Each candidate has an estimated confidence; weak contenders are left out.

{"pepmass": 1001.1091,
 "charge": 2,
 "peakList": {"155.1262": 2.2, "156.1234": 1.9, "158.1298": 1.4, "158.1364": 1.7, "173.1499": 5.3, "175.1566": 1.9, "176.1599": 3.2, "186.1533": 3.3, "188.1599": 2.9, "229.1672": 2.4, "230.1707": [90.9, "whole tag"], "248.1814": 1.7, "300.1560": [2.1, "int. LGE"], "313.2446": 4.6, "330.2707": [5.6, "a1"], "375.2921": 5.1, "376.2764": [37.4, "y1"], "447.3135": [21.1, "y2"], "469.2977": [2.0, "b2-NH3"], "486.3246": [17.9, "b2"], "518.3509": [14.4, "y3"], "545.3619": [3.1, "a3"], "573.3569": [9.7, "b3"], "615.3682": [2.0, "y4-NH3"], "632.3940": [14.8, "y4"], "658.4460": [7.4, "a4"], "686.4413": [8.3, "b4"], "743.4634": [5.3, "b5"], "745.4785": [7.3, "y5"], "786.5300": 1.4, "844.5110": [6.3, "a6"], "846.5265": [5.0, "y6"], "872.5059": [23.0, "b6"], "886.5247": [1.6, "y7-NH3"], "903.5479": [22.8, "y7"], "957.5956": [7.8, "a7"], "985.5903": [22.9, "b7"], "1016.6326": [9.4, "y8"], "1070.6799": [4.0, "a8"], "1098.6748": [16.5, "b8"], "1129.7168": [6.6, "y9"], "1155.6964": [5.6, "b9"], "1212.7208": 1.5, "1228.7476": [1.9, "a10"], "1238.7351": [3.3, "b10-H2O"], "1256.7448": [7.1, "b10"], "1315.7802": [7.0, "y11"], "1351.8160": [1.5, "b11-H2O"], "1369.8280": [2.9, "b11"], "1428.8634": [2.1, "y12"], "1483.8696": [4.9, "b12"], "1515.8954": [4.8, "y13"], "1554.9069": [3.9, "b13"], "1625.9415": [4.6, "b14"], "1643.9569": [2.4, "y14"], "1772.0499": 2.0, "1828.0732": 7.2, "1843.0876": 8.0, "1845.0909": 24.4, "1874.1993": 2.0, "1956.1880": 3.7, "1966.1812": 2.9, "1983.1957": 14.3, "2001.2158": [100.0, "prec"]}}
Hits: {"K[TMT6plex]QSLGELIGTLNAAK[TMT6plex]": "strong, 95%"}
PTMs: a TMT 6/10/11-plex tag on K1 and a TMT 6/10/11-plex tag on K15; Formula: C83[13C]8H159N21[15N]2O26; Calculated mass: 2000.2036 Da; Precursor error: +0.0 ppm; Explained intensity: 83%; Backbone bonds with an ion: 14 of 14; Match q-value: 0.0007; Measured neutral mass: 2000.204 Da; Order not fixed by the main ion series: none

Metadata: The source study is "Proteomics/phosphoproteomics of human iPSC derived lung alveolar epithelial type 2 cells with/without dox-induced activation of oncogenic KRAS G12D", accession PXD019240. Source species: Homo sapiens. Recorded for this sample: strain: iPSC line with NKX2-1 GFP and SFTPC tdTomato reporters; material: iPSC-derived alveolar epithelial type 2 cells; genotype: doxycycline-inducible KRAS G12D in AAVS1; extract: whole proteome; tmt mix: doxycycline vs vehicle. The sample was digested using trypsin. Analysis was carried out on Q Exactive HF-X. Fragment m/z values are singly charged equivalents where a charge could be assigned, and as recorded otherwise.